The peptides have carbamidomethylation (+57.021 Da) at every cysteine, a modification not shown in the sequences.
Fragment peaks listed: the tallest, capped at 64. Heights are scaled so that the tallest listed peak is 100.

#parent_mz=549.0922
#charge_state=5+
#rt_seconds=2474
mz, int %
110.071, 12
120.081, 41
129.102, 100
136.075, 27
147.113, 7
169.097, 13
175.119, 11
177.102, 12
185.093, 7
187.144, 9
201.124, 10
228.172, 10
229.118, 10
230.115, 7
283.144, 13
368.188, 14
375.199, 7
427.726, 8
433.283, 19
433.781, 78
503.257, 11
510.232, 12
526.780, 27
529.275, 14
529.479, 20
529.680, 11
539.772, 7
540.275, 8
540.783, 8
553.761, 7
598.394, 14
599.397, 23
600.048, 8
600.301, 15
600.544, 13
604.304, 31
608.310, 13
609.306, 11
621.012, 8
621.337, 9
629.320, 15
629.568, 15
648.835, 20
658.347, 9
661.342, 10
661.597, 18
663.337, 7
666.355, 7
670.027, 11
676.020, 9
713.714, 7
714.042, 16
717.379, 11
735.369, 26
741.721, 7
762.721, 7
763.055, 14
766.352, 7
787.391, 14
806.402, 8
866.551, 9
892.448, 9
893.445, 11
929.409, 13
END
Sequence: VKVEM(ox)MFSHVLKPFPTHITQAER - low, 50% / VKVEMM(ox)FSHVLKPFPTHITQAER - low, 50%
Neutral mass: 2740.425 Da
Explained peaks (best match): 175.119 is y1 | 375.199 is y3 | 503.257 is y4 | 604.304 is y5 | 717.379 is y6 | 427.726 is y7++ | 526.780 is y9++ | 600.301 is y10++ | 648.835 is y11++ | 621.012 is y16+++ | 670.027 is y17+++ | 713.714 is y18+++ | 762.721 is y19+++ | 529.275 is y22^5 | 228.172 is b2 | 110.071 is H immonium | 120.081 is F immonium | 529.479 is y22^5 isotope | 529.680 is y22^5 2nd isotope | 714.042 is y18+++ isotope | 763.055 is y19+++ isotope

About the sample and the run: The sample material stems from Scophthalmus maximus. Sample details: material: liver lipid droplets; time: 48 hours post-injection; treatment: PBS injection (control). Enzymatic digestion was performed using trypsin. Instrument = Q Exactive HF; fragmentation = HCD.